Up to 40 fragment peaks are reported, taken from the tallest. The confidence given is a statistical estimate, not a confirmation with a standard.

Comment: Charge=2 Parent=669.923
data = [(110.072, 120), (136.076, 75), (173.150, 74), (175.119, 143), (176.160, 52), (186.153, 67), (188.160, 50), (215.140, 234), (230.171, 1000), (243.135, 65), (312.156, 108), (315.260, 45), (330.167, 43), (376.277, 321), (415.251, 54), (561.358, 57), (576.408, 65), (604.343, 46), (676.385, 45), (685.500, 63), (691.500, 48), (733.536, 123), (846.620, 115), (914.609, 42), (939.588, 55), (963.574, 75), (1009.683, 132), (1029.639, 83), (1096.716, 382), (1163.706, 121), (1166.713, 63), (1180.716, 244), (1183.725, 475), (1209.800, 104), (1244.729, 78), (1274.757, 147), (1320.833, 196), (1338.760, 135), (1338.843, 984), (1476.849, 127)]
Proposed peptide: EISYLK[+229.1629]K[+229.1629], 99%
Modified residues: a TMT 6/10/11-plex tag on K6 and a TMT 6/10/11-plex tag on K7 | Theoretical neutral mass: 1337.8324 Da | Intensity explained: 58% | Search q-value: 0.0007 | Organism: Homo sapiens | Precursor neutral mass: 1337.831 Da | Order not shown by the fragments: none
Ion assignments:
mz,ion
136.076,imm Y
215.140,a2+
230.171,whole tag
243.135,b2+
312.156,b3-H2O+
330.167,b3+
376.277,y1+
733.536,y2+
846.620,y3+
963.574,b6+
1009.683,y4+
1096.716,y5+
1209.800,y6+
1338.843,precursor+

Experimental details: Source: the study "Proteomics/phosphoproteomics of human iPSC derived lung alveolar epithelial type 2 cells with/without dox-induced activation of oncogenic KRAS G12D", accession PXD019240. Sample: Homo sapiens. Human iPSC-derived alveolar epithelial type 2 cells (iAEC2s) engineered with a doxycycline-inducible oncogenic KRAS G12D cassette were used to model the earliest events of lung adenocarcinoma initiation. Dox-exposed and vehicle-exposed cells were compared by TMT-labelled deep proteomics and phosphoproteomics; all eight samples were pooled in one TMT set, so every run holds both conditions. Recorded for this sample: strain: iPSC line with NKX2-1 GFP and SFTPC tdTomato reporters; material: iPSC-derived alveolar epithelial type 2 cells; genotype: doxycycline-inducible KRAS G12D in AAVS1; extract: whole proteome; tmt mix: doxycycline vs vehicle. Protease for the digest: trypsin. Note that the instrument was Q Exactive HF-X. Where isotope peaks gave a fragment's charge, it was converted to its singly charged m/z.